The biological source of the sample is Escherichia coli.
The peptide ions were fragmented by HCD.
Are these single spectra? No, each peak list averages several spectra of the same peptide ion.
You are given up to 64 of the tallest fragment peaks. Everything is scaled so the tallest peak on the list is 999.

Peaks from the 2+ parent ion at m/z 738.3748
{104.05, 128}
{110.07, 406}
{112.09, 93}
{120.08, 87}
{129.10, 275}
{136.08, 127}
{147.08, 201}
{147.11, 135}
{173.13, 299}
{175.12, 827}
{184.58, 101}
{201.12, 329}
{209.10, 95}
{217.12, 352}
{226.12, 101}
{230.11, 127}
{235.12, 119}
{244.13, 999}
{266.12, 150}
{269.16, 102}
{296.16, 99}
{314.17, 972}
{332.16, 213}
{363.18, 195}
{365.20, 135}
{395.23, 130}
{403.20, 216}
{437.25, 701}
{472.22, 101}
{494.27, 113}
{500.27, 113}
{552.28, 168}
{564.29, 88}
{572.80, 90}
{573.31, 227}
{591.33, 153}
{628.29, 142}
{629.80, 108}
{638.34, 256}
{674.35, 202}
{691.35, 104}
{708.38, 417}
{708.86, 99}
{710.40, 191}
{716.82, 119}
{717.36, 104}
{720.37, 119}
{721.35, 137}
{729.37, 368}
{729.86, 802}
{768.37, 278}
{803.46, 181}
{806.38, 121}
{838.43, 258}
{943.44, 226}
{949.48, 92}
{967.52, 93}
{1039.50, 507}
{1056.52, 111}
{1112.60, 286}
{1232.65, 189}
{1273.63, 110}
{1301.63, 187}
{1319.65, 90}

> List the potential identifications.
{"SLMALHDRDVYR": "99%"}

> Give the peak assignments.
| m/z | ion |
|---|---|
| 175.12 | y1 |
| 437.25 | y3 |
| 552.28 | y4 |
| 708.38 | y5 |
| 572.80 | y9(2+) |
| 201.12 | b2 |
| 332.16 | b3 |
| 403.20 | b4 |
| 768.37 | b7 |
| 1039.50 | b9 |
| 1301.63 | b11 |
| 691.35 | y5-NH3 |
| 806.38 | y6-NH3 |
| 943.44 | y7-NH3 |
| 472.22 | y7-NH3(2+) |
| 1056.52 | y8-NH3 |
| 564.29 | y9-NH3(2+) |
| 629.80 | y10-NH3(2+) |
| 173.13 | a2 |
| 1273.63 | a11 |
| 729.37 | p-H2O(2+) |
| 729.86 | p-NH3(2+) |
| 104.05 | immonium M |
| 110.07 | immonium H |
| 112.09 | immonium R-NH3 |
| 136.08 | immonium Y |

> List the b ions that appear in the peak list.
b2, b3, b4, b7, b9 and b11.

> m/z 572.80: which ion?
The identity of the m/z 572.80 peak is y9(2+): the last 9 residues (ALHDRDVYR), charge 2+.

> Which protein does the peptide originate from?
PFL-like enzyme TdcE (tdcE, P42632), residues 514 to 525.

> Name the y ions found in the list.
y1, y3, y4, y5 and y9.